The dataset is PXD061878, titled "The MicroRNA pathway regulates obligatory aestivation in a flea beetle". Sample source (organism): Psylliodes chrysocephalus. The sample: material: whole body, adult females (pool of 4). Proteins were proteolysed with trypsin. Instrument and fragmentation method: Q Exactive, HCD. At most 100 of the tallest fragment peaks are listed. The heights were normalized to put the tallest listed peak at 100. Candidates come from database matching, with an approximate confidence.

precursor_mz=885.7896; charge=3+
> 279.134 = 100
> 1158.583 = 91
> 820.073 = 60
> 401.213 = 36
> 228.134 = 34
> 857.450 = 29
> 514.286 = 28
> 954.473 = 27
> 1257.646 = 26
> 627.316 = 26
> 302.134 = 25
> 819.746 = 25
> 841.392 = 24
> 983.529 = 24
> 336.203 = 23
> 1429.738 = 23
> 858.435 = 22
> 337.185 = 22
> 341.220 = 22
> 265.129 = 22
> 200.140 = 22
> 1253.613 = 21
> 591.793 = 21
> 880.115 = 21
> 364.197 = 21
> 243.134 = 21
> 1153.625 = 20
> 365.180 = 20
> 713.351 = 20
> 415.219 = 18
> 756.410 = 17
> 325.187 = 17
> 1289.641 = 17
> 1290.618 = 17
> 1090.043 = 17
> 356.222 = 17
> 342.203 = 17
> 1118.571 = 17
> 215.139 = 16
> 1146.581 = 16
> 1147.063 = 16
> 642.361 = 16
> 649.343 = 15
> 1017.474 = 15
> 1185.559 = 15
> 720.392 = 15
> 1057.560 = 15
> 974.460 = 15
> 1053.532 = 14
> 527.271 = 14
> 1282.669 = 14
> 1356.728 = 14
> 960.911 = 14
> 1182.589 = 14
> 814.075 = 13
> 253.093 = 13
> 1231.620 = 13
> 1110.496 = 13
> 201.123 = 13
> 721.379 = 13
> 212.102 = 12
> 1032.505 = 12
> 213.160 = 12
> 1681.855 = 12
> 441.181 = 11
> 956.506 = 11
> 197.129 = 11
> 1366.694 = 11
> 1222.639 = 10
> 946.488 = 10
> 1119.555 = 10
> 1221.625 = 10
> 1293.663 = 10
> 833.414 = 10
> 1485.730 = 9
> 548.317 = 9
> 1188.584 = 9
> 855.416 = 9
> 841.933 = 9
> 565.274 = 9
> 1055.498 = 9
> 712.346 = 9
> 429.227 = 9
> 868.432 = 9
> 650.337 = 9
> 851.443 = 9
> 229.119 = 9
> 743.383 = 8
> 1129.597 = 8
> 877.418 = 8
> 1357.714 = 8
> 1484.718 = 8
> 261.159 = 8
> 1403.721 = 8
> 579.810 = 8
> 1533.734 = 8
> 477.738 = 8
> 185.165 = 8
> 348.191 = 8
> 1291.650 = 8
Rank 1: VVHDNFEIVEALMTTVHATTATQK
Estimated probability: 99%
Not ruled out: none
Modified residues: none
Calculated monoisotopic mass: 2654.3374 Da
Bonds covered: 16 of 23
Protein match: Glyceraldehyde-3-phosphate dehydrogenase (PSYICH_LOCUS6819, A0A9P0CQT7)
Observed mass: 2654.347 Da
Order taken from the database: D4-N5, T19-K24
Explained peaks:
ion	m/z
b3	336.203
internal EIV	342.203
y8++	429.227
b8++	477.738
b9++	527.271
b5	565.274
y11++	579.810
b10++	591.793
b11++	627.316
y6	649.343
b6	712.346
y7	720.392
y22+++	819.746
b7	841.392
y16++	851.443
y8	857.450
prec-NH3+++	880.115
b8	954.473
y9	956.506
b9	1053.532
y10	1057.560
b10	1182.589
b11	1253.613
y12	1289.641
b12	1366.694
b15-H2O	1681.855
Likely interfering peptide: NIIFEGIVQNPLEQR (2+, m/z 885.48): b2 228.134, b3 341.220, y5 642.361, y8 983.529, y10 1153.625, y11 1282.669, y12 1429.738